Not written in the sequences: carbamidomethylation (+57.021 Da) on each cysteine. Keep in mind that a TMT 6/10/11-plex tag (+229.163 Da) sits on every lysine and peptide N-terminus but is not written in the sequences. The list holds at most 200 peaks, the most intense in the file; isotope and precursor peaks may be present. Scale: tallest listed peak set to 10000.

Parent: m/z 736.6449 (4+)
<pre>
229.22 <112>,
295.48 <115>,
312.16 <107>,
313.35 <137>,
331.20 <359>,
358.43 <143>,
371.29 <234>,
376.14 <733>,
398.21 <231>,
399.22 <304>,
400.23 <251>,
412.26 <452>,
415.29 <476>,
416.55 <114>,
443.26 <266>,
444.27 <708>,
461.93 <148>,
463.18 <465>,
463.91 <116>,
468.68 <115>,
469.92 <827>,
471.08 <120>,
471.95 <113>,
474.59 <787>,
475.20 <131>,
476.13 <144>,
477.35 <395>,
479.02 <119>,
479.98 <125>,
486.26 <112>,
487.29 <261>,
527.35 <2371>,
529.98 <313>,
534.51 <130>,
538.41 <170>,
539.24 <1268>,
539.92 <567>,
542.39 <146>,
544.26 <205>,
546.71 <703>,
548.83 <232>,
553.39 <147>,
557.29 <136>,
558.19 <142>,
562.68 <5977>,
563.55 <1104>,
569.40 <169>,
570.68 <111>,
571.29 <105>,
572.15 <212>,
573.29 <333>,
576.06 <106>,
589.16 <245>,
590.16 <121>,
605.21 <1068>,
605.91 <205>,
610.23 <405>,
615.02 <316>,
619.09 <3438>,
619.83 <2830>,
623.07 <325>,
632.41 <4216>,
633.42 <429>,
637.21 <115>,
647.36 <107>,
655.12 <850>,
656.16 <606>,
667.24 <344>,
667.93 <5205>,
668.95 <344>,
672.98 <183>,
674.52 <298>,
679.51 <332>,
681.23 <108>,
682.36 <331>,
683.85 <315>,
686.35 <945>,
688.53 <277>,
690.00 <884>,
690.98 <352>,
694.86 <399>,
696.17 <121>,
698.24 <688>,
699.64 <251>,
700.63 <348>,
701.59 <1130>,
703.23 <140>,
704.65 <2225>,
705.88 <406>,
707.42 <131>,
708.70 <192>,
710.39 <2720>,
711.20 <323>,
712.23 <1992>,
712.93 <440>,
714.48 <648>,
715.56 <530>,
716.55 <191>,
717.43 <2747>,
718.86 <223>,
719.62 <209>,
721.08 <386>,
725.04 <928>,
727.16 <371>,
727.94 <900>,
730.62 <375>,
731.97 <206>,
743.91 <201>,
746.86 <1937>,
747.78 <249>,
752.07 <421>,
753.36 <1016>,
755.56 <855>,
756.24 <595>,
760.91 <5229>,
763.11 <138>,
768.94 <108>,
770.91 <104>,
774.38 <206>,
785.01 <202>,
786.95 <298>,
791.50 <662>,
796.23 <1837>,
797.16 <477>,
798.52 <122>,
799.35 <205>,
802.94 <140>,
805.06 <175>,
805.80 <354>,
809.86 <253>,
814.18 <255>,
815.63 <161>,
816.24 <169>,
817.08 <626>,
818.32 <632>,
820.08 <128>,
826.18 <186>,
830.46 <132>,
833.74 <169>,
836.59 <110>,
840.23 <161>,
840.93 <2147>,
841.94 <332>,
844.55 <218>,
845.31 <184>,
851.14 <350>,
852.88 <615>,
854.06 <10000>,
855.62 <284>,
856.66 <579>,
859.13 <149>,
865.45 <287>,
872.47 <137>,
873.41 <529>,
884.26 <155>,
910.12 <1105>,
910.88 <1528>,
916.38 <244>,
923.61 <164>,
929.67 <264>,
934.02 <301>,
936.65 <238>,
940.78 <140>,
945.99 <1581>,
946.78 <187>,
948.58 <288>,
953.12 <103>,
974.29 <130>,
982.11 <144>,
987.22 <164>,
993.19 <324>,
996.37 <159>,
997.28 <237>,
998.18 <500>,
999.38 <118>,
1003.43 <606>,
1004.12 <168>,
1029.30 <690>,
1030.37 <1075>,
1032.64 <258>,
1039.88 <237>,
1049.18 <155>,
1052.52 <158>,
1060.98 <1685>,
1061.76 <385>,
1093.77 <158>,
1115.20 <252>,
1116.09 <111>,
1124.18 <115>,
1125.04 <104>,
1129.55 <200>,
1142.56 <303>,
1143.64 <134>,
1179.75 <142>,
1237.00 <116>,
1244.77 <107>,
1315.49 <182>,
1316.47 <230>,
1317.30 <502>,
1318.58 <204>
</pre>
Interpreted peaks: 948.58 is y4 | 539.24 is y5++ | 632.41 is y6++ | 667.93 is y7++ | 717.43 is y8++ | 760.91 is y9++ | 854.06 is y10++ | 910.88 is y11++ | 945.99 is y12++ | 1060.98 is y14++ | 487.29 is b2 | 686.35 is b4 | 469.92 is b6++ | 527.35 is b7++ | 562.68 is b8++ | 619.09 is b9++ | 712.23 is b10++ | 840.93 is b13++ | 746.86 is b11-H2O++
Match: QEQAHDDAIWSVAWETNKK
ID confidence: 0.99
Chemical formula: C123[13C]12H206N31[15N]3O39
Theoretical neutral mass: 2942.5495 Da
Share of listed intensity explained: 45%
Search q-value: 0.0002
Protein: Superkiller complex protein 8 (Skic8, Q9ERF3)
Position in protein: 11-29
Order not shown by the fragments: Q1-E2, Q3-A4, T16-K19

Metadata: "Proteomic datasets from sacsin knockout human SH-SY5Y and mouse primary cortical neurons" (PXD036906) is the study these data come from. The material is from Mus musculus. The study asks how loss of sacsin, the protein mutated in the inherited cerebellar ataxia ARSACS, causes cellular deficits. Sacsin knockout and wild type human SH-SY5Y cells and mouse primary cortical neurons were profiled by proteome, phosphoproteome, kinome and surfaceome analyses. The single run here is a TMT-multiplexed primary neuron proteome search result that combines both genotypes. Digestion: trypsin. Fragmentation: CID. The fragment scans are low resolution (about ±0.5 m/z).